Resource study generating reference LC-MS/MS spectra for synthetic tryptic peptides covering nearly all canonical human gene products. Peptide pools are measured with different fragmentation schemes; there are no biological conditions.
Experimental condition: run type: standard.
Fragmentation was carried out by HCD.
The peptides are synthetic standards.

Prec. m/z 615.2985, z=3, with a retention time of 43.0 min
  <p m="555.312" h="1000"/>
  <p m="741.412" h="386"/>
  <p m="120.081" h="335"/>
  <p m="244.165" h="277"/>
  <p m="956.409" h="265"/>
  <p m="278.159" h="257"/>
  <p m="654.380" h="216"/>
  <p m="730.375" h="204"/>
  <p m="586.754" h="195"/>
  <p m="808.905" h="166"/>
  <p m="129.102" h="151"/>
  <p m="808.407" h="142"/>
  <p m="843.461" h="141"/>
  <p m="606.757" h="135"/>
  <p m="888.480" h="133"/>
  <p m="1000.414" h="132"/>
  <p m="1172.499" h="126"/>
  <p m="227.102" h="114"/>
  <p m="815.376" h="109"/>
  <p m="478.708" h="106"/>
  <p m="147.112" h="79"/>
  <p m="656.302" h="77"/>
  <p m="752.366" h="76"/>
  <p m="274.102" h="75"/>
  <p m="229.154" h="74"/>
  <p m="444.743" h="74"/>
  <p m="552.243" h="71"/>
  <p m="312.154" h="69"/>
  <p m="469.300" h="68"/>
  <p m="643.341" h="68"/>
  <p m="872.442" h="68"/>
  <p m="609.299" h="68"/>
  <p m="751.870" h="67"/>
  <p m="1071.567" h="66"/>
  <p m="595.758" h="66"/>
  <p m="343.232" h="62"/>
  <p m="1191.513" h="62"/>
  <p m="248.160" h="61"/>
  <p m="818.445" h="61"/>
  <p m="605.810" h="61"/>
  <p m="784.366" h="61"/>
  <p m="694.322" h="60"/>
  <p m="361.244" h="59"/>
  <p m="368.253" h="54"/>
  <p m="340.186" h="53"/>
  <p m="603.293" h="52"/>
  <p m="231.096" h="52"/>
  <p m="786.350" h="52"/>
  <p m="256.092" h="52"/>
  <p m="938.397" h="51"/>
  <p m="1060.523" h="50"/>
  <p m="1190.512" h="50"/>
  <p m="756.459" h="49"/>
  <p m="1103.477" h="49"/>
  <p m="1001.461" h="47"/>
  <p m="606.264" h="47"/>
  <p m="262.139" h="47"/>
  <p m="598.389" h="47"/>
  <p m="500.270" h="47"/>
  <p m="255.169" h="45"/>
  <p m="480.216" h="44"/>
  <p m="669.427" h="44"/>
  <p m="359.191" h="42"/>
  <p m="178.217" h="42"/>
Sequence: EFHELQGDFSVPDVPK (99%)
Modified residues: none | Explained intensity: 61% | Cleavages seen: 9 of 15 | Neutral mass: 1842.874 Da | Order not fixed by the main ion series: E1-L5, G7-D8, P12-D13
Assigned peaks:
  <p m="555.312" h="1000"/> [y5]
  <p m="741.412" h="386"/> [y7]
  <p m="120.081" h="335"/> [immonium F]
  <p m="244.165" h="277"/> [y2]
  <p m="956.409" h="265"/> [b8]
  <p m="278.159" h="257"/> [y5^2]
  <p m="654.380" h="216"/> [y6]
  <p m="730.375" h="204"/> [?]
  <p m="586.754" h="195"/> [b10-H2O^2]
  <p m="808.905" h="166"/> [?]
  <p m="129.102" h="151"/> [y1-H2O]
  <p m="808.407" h="142"/> [?]
  <p m="843.461" h="141"/> [?]
  <p m="606.757" h="135"/> [?]
  <p m="888.480" h="133"/> [y8]
  <p m="1000.414" h="132"/> [?]
  <p m="1172.499" h="126"/> [b10-H2O]
  <p m="227.102" h="114"/> [?]
  <p m="815.376" h="109"/> [?]
  <p m="478.708" h="106"/> [b8^2]
  <p m="147.112" h="79"/> [y1]
  <p m="656.302" h="77"/> [b5]
  <p m="752.366" h="76"/> [?]
  <p m="274.102" h="75"/> [?]
  <p m="229.154" h="74"/> [?]
  <p m="444.743" h="74"/> [y8^2]
  <p m="552.243" h="71"/> [b9^2]
  <p m="312.154" h="69"/> [internal-VPD]
  <p m="469.300" h="68"/> [?]
  <p m="643.341" h="68"/> [?]
  <p m="872.442" h="68"/> [?]
  <p m="609.299" h="68"/> [precursor-H2O^3]
  <p m="751.870" h="67"/> [?]
  <p m="1071.567" h="66"/> [?]
  <p m="595.758" h="66"/> [b10^2]
  <p m="343.232" h="62"/> [y3]
  <p m="1191.513" h="62"/> [b10 13C]
  <p m="248.160" h="61"/> [?]
  <p m="818.445" h="61"/> [?]
  <p m="605.810" h="61"/> [?]
  <p m="784.366" h="61"/> [b6]
  <p m="694.322" h="60"/> [?]
  <p m="361.244" h="59"/> [?]
  <p m="368.253" h="54"/> [?]
  <p m="340.186" h="53"/> [?]
  <p m="603.293" h="52"/> [?]
  <p m="231.096" h="52"/> [?]
  <p m="786.350" h="52"/> [?]
  <p m="256.092" h="52"/> [?]
  <p m="938.397" h="51"/> [b8-H2O]
  <p m="1060.523" h="50"/> [y10]
  <p m="1190.512" h="50"/> [b10]
  <p m="756.459" h="49"/> [?]
  <p m="1103.477" h="49"/> [b9]
  <p m="1001.461" h="47"/> [?]
  <p m="606.264" h="47"/> [?]
  <p m="262.139" h="47"/> [?]
  <p m="598.389" h="47"/> [?]
  <p m="500.270" h="47"/> [?]
  <p m="255.169" h="45"/> [?]
  <p m="480.216" h="44"/> [?]
  <p m="669.427" h="44"/> [?]
  <p m="359.191" h="42"/> [?]
  <p m="178.217" h="42"/> [?]